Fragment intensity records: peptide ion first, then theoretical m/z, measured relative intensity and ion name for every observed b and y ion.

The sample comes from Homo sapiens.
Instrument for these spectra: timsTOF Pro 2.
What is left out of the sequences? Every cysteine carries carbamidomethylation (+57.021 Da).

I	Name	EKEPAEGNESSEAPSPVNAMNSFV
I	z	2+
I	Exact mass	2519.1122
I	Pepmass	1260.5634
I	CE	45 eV
466.230	88 "y_4+"
684.320	62 "b_6+"
741.341	100 "b_7+"
984.427	14 "b_9+"
1158.491	58 "b_11+"
1233.593	12 "y_12+"
1287.534	27 "b_12+"

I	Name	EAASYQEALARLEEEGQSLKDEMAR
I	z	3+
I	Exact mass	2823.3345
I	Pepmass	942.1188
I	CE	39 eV
246.156	53 "y_2+"
272.124	100 "b_3+"
377.197	84 "y_3+"
431.726	66 "y_7++"
506.239	55 "y_4+"
522.219	57 "b_5+"
567.782	60 "y_10++"
621.266	63 "y_5+"
632.304	84 "y_11++"
650.278	52 "b_6+"
696.825	68 "y_12++"
749.361	50 "y_6+"
761.346	68 "y_13++"
779.321	52 "b_7+"
850.358	58 "b_8+"
862.445	53 "y_7+"
895.939	61 "y_15++"
931.457	78 "y_16++"
938.440	68 "b_17++"
949.477	37 "y_8+"
963.442	28 "b_9+"
981.956	43 "b_18++"
987.999	59 "y_17++"
1023.518	47 "y_18++"
1038.498	55 "b_19++"
1088.039	39 "y_19++"
1134.557	37 "y_10+"
1152.068	30 "y_20++"
1160.059	44 "b_21++"
1190.580	43 "b_11+"
1233.600	77 "y_21++"
1263.600	42 "y_11+"
1277.116	24 "y_22++"
1303.664	11 "b_12+"
1312.635	97 "y_23++"
1325.619	61 "b_24++"
1432.707	10 "b_13+"

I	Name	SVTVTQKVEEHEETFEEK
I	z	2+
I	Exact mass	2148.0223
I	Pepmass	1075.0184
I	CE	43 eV
405.198	100 "y_3+"
552.266	77 "y_4+"
616.330	44 "b_6+"
744.425	15 "b_7+"
843.493	32 "b_8+"
911.399	66 "y_7+"
972.536	54 "b_9+"
1048.458	48 "y_8+"
1101.579	70 "b_10+"
1238.638	26 "b_11+"

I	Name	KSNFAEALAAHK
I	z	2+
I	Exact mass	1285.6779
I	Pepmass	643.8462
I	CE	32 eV
284.172	100 "y_2+"
548.283	84 "b_5+"
739.410	100 "y_7+"
810.447	18 "y_8+"
861.446	56 "b_8+"
932.484	77 "b_9+"
1071.558	16 "y_10+"
1140.580	34 "b_11+"
1158.590	71 "y_11+"

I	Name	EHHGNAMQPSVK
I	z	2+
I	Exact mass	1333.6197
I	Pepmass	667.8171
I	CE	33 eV
267.109	96 "b_2+"
333.213	92 "y_3+"
404.168	84 "b_3+"
430.266	64 "y_4+"
558.325	100 "y_5+"
689.365	48 "y_6+"
760.402	47 "y_7+"
874.445	47 "y_8+"
905.368	51 "b_8+"
931.467	79 "y_9+"
1002.421	27 "b_9+"
1068.526	87 "y_10+"

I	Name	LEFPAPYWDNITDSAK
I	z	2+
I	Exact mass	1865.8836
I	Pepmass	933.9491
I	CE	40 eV
243.134	40 "b_2+"
305.182	12 "y_3+"
390.202	31 "b_3+"
420.209	36 "y_4+"
487.255	41 "b_4+"
521.257	38 "y_5+"
558.292	85 "b_5+"
634.341	11 "y_6+"
655.345	26 "b_6+"
748.384	49 "y_7+"
818.408	27 "b_7+"
863.411	30 "y_8+"
1004.488	16 "b_8+"
1049.490	27 "y_9+"
1212.553	42 "y_10+"
1233.557	22 "b_10+"
1309.606	100 "y_11+"
1380.643	28 "y_12+"
1447.689	15 "b_12+"
1477.696	10 "y_13+"
1624.764	19 "y_14+"

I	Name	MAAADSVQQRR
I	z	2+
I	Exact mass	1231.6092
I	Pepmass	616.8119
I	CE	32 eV
274.122	100 "b_3+"
459.279	84 "y_3+"
460.186	73 "b_5+"
587.337	73 "y_4+"
686.406	33 "y_5+"
888.465	34 "y_7+"
959.502	34 "y_8+"
1030.539	51 "y_9+"
1058.505	40 "b_10+"

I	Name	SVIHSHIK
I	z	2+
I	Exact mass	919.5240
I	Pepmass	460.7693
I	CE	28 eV
397.256	10 "y_3+"
437.251	19 "b_4+"
484.288	9 "y_4+"
524.283	84 "b_5+"
621.347	59 "y_5+"
661.342	51 "b_6+"
734.431	100 "y_6+"
774.426	38 "b_7+"